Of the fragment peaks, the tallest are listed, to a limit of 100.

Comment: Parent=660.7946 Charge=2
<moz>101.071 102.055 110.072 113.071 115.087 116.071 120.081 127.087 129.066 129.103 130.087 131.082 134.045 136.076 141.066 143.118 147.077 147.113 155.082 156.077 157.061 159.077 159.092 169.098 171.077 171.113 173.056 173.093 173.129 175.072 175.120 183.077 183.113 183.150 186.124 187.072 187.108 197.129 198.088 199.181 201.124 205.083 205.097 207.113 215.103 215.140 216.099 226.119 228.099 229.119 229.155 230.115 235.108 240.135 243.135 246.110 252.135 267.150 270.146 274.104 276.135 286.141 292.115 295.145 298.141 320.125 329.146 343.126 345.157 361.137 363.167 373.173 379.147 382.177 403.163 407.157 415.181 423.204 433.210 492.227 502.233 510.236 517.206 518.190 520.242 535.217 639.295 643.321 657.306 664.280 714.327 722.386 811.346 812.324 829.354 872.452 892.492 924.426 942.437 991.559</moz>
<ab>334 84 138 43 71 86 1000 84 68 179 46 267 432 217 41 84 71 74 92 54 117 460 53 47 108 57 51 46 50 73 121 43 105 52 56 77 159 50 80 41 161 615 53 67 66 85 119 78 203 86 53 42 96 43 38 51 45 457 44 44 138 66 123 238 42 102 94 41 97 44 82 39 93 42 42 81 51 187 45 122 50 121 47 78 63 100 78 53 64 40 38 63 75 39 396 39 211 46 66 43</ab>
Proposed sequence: FFQSFGDLSSAD
Est. probability: 0.99
Modifications: none; Chemical formula: C60H81N13O21; Explained intensity: 49%; Cleavages seen: 10 of 11; Observed mass: 1319.575 Da; Cleavage: one end was not made by the enzyme; Order taken from the database: none
Assigned peaks: 120.08 is immonium F, 205.08 is y2, 267.15 is a2, 134.05 is y1, 829.35 is b7, 101.07 is immonium Q, 295.15 is b2, 228.10 is internal SSA-H2O, 423.20 is b3, 292.12 is y3, 492.23 is y5, 510.24 is b4, 320.13 is internal FGD, 345.16 is internal FQS-H2O, 379.15 is y4, 363.17 is internal FQS, 407.16 is internal SFGD, 639.30 is b5-H2O, 187.07 is y2-H2O, 811.35 is y8, 942.44 is b8, 286.14 is internal GDL, 657.31 is b5, 246.11 is internal SSA, 924.43 is b8-H2O, 433.21 is internal FGDL, 361.14 is y4-H2O, 274.10 is y3-H2O, 664.28 is y7, 373.17 is internal GDLS, 812.32 is b7-NH3, 714.33 is b6

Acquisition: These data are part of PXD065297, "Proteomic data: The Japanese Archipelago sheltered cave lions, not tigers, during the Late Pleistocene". Modern bone powder (20 mg) incubated in 50 mM ammonium bicarbonate at 65 °C, BCA-quantified, 20 µg digested overnight with trypsin, C18 StageTip cleanup; nanoLC C18 15 cm column, 77-min gradient, Orbitrap DDA. The sample: organism: Panthera tigris; material: bone; setting: modern museum specimen; extract: ammonium bicarbonate extraction, trypsin digestion. Protein digestion was performed with trypsin. Spectra from Orbitrap Exploris 480, fragmentation method HCD.